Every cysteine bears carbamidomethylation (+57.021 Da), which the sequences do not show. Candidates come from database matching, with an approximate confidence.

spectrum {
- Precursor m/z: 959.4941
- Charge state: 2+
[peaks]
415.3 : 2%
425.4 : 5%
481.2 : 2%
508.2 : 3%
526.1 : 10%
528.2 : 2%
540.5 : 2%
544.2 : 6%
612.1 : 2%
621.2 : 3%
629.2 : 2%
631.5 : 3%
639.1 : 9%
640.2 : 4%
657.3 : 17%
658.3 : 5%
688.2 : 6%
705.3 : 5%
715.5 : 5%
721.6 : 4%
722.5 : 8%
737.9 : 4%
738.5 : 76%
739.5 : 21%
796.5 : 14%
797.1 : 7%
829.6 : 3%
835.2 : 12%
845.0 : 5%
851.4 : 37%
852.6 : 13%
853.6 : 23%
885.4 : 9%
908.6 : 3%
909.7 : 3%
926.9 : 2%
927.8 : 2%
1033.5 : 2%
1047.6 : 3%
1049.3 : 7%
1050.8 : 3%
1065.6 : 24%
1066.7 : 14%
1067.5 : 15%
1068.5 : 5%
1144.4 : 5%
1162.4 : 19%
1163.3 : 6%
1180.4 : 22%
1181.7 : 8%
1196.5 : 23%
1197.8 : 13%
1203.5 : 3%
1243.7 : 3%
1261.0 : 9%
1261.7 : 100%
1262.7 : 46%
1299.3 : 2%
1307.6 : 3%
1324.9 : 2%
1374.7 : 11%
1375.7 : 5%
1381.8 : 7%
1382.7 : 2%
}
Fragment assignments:
* 738.5 = y6+
* 851.4 = y7+ +L
* 1065.6 = y9+ +LT
* 1261.7 = y11+ +PV
* 631.5 = y11++
* 1374.7 = y12+ +L
* 415.3 = b4+
* 544.2 = b5+ +E
* 657.3 = b6+ +L
* 1067.5 = b10+
* 1047.6 = y9-H2O+
* 1243.7 = y11-H2O+
* 629.2 = a6+
* 658.3 = b6+ isotope
* 739.5 = y6+ isotope
* 1066.7 = y9+ isotope
* 1068.5 = b10+ isotope
* 1262.7 = y11+ isotope
* 1375.7 = y12+ isotope
Assignment: ELDGELPVLTLPTDYSR
ID confidence: near certain, 99%
Runners-up: nothing close
PTMs: none | Calculated monoisotopic mass: 1916.9731 Da | Mass error: +0.3 ppm | Cleavages seen: 6 of 16 | Protein match: Surfactin synthase subunit 1 (srfAA, P27206) | Position in protein: 2283-2299 | Stretches of unproven order: E1-G4, P7-V8, L9-T10, P12-R17

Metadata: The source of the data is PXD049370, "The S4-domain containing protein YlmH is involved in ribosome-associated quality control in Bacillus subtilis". The sample comes from Bacillus subtilis subsp. subtilis str. 168. Sample details: strain: 168; material: cells; medium: LB; extract: anti-FLAG affinity pull-down, in-gel tryptic digest. Digestion enzyme: trypsin. Measured on Q Exactive Plus. Fragment tolerance: 0.5 m/z.